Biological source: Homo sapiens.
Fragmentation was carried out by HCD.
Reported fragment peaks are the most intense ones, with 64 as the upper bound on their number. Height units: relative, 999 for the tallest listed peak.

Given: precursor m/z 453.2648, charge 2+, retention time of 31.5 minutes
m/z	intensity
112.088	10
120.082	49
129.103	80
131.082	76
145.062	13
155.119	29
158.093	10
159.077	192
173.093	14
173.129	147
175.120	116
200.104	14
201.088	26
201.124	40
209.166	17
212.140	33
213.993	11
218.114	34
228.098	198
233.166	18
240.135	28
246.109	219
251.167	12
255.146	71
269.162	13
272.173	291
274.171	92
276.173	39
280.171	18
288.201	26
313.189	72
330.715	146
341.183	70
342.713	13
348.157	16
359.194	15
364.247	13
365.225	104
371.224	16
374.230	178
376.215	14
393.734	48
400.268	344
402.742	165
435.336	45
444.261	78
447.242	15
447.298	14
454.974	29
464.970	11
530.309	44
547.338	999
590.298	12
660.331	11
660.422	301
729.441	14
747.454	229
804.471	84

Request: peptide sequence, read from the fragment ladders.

With m/z 453.2648 and charge 2+, the precursor has a neutral mass of 904.515 Da.

Reading the y ions from the C-terminus, with water plus a proton (19.018) as the start:
y1 175.120: +156.102 = R
y2 272.173: +97.053 = P
y3 400.268: +128.095 = K
y4 547.338: +147.070 = F
y5 660.422: +113.084 = L/I
y6 747.454: +87.032 = S
y7 804.471: +57.017 = G
How far from the last y ion to MH+? 101.05 = T

From the N-terminus, the b series, with one proton (1.007) as its origin:
b2 159.077: +158.070 = perhaps A + S, or G + T (order unknown)
b3 246.109: +87.032 = S
b4 359.194: +113.085 = L/I

Matched peptide: TGSLFKPR. Calculated mass: 904.513 Da. Caveat: nothing in these steps tells L from I.

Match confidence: 0.99
Annotation: imm(R-NH3) 112.088; imm(F) 120.082; a2 131.082; GS internal 145.062; y1-NH3 158.093; b2 159.077; SL-CO internal 173.129; y1 175.120; SL internal 201.124; a3 218.114; b3-H2O 228.098; b3 246.109; y2-NH3 255.146; y2 272.173; y4(2+) 274.171; FK internal 276.173; y5(2+) 330.715; b4-H2O 341.183; b4 359.194; y6-H2O(2+) 365.225; y6(2+) 374.230; y7-H2O(2+) 393.734; y3 400.268; y7(2+) 402.742; p-H2O(2+) 444.261; y4-NH3 530.309; y4 547.338; y5 660.422; y6-H2O 729.441; y6 747.454; y7 804.471